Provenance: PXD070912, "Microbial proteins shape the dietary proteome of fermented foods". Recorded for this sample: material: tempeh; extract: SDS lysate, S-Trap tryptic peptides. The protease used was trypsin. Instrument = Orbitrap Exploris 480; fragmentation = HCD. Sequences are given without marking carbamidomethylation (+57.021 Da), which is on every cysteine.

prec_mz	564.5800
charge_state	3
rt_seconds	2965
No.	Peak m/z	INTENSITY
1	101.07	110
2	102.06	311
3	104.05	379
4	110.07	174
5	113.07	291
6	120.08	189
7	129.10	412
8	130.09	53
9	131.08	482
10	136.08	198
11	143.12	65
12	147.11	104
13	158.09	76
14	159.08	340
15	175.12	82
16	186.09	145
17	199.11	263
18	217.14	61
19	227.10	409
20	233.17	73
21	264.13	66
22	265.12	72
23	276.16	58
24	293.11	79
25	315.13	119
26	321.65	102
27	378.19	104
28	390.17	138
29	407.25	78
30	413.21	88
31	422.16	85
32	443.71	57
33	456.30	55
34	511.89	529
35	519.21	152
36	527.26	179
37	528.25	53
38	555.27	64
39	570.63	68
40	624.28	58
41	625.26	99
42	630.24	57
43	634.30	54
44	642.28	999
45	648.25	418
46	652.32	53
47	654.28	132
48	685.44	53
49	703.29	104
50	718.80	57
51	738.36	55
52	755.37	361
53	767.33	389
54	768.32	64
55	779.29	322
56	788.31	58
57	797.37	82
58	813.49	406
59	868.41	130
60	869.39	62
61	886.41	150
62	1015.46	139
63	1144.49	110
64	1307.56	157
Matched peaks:
147.11  y1 +K
276.16  y2 +E
413.21  y3 +H
527.26  y4 +N
264.13  y4^2
642.28  y5 +N[Deamidated]
321.65  y5^2
755.37  y6 +I
378.19  y6^2
886.41  y7 +M
443.71  y7^2
1015.46  y8 +E
1144.49  y9 +E
1307.56  y10 +Y
654.28  y10^2
718.80  y11^2 +E
767.33  y12^2 +P
511.89  y12^3
159.08  b2 +GT
129.10  y1-H2O
130.09  y1-NH3
624.28  y5-H2O
625.26  y5-NH3
868.41  y7-H2O
869.39  y7-NH3
788.31  b7-H2O
131.08  a2
199.11  internal-TP
227.10  internal-PE
265.12  internal-EY-CO
293.11  internal-EY
390.17  internal-PEY
422.16  internal-EYE
519.21  internal-PEYE
648.25  internal-PEYEE
779.29  internal-PEYEEM
102.06  Imm-E
104.05  Imm-M
110.07  Imm-H
136.08  Imm-Y
Match: GTPEYEEMIN[Deamidated]NHEK
Confidence in the match: 98%
Alternative assignments: none close
Theoretical neutral mass: 1690.7145 Da; Precursor error: +2.2 ppm; Matched intensity: 78%; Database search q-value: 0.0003; Precursor neutral mass: 1690.718 Da; Residues the ladder does not order: G1-T2